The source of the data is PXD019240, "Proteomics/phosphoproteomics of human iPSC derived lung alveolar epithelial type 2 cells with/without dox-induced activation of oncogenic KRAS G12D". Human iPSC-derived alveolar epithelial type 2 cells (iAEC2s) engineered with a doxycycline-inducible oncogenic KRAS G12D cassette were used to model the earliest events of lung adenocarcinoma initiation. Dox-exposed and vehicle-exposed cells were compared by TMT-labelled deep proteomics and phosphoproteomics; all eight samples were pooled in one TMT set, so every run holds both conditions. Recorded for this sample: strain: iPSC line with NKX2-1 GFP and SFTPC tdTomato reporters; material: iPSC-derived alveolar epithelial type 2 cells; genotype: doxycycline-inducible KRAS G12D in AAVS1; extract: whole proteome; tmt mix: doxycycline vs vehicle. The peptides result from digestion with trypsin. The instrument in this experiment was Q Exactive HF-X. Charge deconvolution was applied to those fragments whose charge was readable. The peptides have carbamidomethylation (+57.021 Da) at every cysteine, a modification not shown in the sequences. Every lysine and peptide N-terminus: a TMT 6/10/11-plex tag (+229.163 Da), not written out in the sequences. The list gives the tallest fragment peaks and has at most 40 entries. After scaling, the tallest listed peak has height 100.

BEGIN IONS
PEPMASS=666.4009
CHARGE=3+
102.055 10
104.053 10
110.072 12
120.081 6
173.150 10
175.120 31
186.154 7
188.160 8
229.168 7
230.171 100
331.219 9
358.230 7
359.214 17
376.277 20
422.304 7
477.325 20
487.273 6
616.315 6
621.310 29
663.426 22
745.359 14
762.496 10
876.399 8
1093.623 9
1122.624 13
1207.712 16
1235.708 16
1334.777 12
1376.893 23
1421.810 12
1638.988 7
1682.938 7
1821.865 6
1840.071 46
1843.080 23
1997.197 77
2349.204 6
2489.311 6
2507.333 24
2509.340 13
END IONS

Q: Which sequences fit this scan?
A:
1) EFDGKSLVSVTK - 99%

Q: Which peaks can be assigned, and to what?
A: 376.277 y1; 477.325 y2; 663.426 y4; 762.496 y5; 1376.893 y9; 1638.988 y11; 359.214 b1; 621.310 b3; 1122.624 b6; 1235.708 b7; 1334.777 b8; 1421.810 b9; 331.219 a1; 1207.712 a7; 1997.197 precursor; 102.055 immonium E; 120.081 immonium F; 230.171 tag ion

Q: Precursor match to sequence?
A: The theoretical m/z is 666.4011, which gives an error of -0.2 ppm.